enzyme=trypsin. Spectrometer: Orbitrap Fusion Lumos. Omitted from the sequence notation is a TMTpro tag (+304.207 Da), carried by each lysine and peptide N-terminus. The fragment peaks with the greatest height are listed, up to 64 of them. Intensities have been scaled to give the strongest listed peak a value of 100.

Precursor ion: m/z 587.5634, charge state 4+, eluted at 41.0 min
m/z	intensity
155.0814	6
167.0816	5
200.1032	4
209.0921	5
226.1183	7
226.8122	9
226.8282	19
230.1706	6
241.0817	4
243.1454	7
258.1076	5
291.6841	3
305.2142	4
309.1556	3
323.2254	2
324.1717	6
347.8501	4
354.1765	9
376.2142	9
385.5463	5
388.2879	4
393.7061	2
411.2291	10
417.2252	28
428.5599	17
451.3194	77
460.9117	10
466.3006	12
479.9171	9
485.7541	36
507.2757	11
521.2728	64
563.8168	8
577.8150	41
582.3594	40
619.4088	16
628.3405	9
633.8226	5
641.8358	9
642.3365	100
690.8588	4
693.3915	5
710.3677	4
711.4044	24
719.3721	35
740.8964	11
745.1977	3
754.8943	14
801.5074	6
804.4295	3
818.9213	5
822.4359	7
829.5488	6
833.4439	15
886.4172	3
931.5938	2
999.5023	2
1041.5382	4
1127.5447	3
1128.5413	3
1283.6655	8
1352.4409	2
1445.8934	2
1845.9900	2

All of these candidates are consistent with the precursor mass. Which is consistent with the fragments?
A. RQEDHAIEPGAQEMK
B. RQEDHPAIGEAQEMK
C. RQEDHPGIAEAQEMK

Pick A, RQEDHAIEPGAQEMK. For the b and y ions, the match counts are 22 for A, 12 for B and 12 for C.

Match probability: 0.99
Fragment ions: 155.08 int. PG, 200.10 int. AQ, 226.12 int. PGA, 258.11 int. QE, 291.68 y(2)++, 305.21 tag ion, 324.17 b(5)+++, 347.85 b(6)+++, 354.18 int. PGAQ, 385.55 b(7)+++, 411.23 y(4)-H2O++, 417.23 b(4)++, 428.56 b(8)+++, 451.32 y(1)+, 460.91 b(9)+++, 479.92 b(10)+++, 485.75 b(5)++, 521.27 b(6)++, 577.82 b(7)++, 582.36 y(2)+, 633.82 b(8)-NH3++, 642.34 b(8)++, 690.86 b(9)++, 693.39 y(3)-H2O+, 710.37 b(10)-H2O++, 711.40 y(3)+, 719.37 b(10)++, 754.89 b(11)++, 818.92 b(12)++, 822.44 y(4)-NH3+, 833.44 b(4)+, 1041.54 b(6)+, 1283.67 b(8)+